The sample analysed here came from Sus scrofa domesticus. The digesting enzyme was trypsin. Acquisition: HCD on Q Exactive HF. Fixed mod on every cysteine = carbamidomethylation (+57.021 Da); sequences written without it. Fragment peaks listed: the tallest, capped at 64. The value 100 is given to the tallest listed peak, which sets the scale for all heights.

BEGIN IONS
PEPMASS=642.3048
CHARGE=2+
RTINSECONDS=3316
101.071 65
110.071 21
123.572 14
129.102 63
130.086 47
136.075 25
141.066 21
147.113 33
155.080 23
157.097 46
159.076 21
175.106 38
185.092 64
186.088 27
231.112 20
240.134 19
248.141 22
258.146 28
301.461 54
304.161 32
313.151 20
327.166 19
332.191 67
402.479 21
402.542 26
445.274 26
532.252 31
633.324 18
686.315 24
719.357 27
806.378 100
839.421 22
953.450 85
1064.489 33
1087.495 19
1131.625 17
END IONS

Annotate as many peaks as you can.
Imm-Q 101.071, y1-H2O 129.102, y1-NH3 130.086, y1 147.113, a2 175.106, b2-H2O 185.092, internal GQ 186.088, y2-NH3 258.146, b3-H2O 313.151, y3 332.191, y4 445.274, y9-H2O 2+ 532.252, y6 719.357, y7 806.378, y8 953.450, y9-NH3 1064.489

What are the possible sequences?
TTQFSCNLGQK [0.99]

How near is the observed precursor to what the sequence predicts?
Referenced to the computed m/z of 642.3061, the error is -2.0 ppm.

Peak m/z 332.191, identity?
The ion y3 accounts for m/z 332.191: the last 3 residues (GQK), charge 1+.

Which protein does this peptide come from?
Cytosolic fatty-acid binding proteins domain-containing protein (A0A8D0WWD7), residues 161 to 171; the same sequence is also encoded elsewhere (other genes: 4).

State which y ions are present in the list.
y1, y3, y4, y6, y7 and y8.